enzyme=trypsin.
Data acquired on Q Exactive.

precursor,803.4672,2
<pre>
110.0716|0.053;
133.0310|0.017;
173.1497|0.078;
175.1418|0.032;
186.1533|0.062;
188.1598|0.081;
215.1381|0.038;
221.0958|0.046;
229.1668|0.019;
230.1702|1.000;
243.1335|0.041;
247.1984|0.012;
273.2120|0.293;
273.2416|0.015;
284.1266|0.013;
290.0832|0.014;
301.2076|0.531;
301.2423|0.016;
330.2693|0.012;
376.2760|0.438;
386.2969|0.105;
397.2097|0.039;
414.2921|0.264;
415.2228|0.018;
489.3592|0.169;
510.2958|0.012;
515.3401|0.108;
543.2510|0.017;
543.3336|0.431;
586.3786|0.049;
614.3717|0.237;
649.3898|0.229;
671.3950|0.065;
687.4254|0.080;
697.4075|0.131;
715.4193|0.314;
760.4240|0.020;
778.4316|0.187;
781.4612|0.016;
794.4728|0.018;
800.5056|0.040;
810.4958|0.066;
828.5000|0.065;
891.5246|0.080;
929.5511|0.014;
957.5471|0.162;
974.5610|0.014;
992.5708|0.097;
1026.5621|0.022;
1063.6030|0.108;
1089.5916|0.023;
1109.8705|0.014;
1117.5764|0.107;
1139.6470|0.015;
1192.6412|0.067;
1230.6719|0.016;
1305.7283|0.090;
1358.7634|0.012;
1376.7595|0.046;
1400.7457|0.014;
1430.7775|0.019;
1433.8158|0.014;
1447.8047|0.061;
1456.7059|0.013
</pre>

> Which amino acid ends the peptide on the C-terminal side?
Lysine, symbol K.

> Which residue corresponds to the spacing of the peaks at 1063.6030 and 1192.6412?
Subtraction gives 129.0382, which matches the residue mass of glutamate (E) (129.0426).

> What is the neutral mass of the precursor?
A neutral mass of 1604.920 Da follows from (m/z − 1.00728) × 2.

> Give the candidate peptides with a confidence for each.
[+229.1629]-ALEATIEC[+57.0215]IK[+229.1629] - 0.99

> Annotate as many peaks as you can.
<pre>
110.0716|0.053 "unknown";
133.0310|0.017 "unknown";
173.1497|0.078 "unknown";
175.1418|0.032 "unknown";
186.1533|0.062 "unknown";
188.1598|0.081 "unknown";
215.1381|0.038 "TI internal";
221.0958|0.046 "unknown";
229.1668|0.019 "unknown";
230.1702|1.000 "tag ion";
243.1335|0.041 "LE internal";
247.1984|0.012 "unknown";
273.2120|0.293 "a1";
273.2416|0.015 "unknown";
284.1266|0.013 "unknown";
290.0832|0.014 "EC[+57.0215] internal";
301.2076|0.531 "b1";
301.2423|0.016 "unknown";
330.2693|0.012 "unknown";
376.2760|0.438 "y1";
386.2969|0.105 "a2";
397.2097|0.039 "unknown";
414.2921|0.264 "b2";
415.2228|0.018 "unknown";
489.3592|0.169 "y2";
510.2958|0.012 "unknown";
515.3401|0.108 "a3";
543.2510|0.017 "unknown";
543.3336|0.431 "b3";
586.3786|0.049 "a4";
614.3717|0.237 "b4";
649.3898|0.229 "y3";
671.3950|0.065 "unknown";
687.4254|0.080 "a5";
697.4075|0.131 "b5-H2O";
715.4193|0.314 "b5";
760.4240|0.020 "y4-H2O";
778.4316|0.187 "y4";
781.4612|0.016 "unknown";
794.4728|0.018 "unknown";
800.5056|0.040 "a6";
810.4958|0.066 "b6-H2O";
828.5000|0.065 "b6";
891.5246|0.080 "y5";
929.5511|0.014 "a7";
957.5471|0.162 "b7";
974.5610|0.014 "y6-H2O";
992.5708|0.097 "y6";
1026.5621|0.022 "unknown";
1063.6030|0.108 "y7";
1089.5916|0.023 "unknown";
1109.8705|0.014 "unknown";
1117.5764|0.107 "b8";
1139.6470|0.015 "unknown";
1192.6412|0.067 "y8";
1230.6719|0.016 "b9";
1305.7283|0.090 "y9";
1358.7634|0.012 "unknown";
1376.7595|0.046 "unknown";
1400.7457|0.014 "unknown";
1430.7775|0.019 "unknown";
1433.8158|0.014 "unknown";
1447.8047|0.061 "unknown";
1456.7059|0.013 "unknown"
</pre>

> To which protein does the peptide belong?
Talin-2 (TLN2, Q9Y4G6), residues 2146 to 2155.

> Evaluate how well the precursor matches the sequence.
-0.9 ppm, based on a calculated m/z of 803.4679.

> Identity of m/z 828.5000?
Ion: b6. m/z: 828.5000. Corresponds to the first 6 residues (ALEATI), charge 1+.